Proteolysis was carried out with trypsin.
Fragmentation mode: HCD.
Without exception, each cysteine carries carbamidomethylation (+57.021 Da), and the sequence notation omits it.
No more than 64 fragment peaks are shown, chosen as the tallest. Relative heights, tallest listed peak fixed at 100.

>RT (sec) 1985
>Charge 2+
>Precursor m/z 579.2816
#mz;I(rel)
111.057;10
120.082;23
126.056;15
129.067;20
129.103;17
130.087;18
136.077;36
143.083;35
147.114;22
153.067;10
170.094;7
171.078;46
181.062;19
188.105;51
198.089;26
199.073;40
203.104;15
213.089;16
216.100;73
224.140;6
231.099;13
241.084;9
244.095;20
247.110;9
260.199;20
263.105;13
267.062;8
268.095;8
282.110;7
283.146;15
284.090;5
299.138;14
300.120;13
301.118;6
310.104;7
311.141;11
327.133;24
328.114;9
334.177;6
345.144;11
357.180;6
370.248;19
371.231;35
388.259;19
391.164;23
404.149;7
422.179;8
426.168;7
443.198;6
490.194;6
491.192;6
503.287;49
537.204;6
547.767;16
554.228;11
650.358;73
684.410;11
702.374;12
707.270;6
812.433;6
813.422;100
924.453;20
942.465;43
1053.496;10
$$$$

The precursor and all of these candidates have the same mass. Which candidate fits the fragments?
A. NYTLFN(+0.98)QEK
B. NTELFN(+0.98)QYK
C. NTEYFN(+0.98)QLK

C, sequence NTEYFN(+0.98)QLK.

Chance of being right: 99%
Interpreted peaks: 120.082 = immonium F, 129.103 = y(1)-18, 130.087 = y(1)-17, 136.077 = immonium Y, 147.114 = y(1), 188.105 = a(2), 198.089 = b(2)-18, 199.073 = b(2)-17, 203.104 = internal TE-28, 213.089 = internal TE-18, 216.100 = b(2), 231.099 = internal TE, 244.095 = internal N(+0.98)Q, 260.199 = y(2), 263.105 = internal FN(+0.98), 283.146 = internal YF-28, 311.141 = internal YF, 327.133 = b(3)-18, 328.114 = b(3)-17, 345.144 = b(3), 357.180 = internal N(+0.98)QL, 370.248 = y(3)-18, 371.231 = y(3)-17, 388.259 = y(3), 391.164 = internal FN(+0.98)Q, 426.168 = internal YFN(+0.98), 490.194 = b(4)-18, 503.287 = y(4), 554.228 = internal YFN(+0.98)Q, 650.358 = y(5), 813.422 = y(6), 924.453 = y(7)-18, 942.465 = y(7)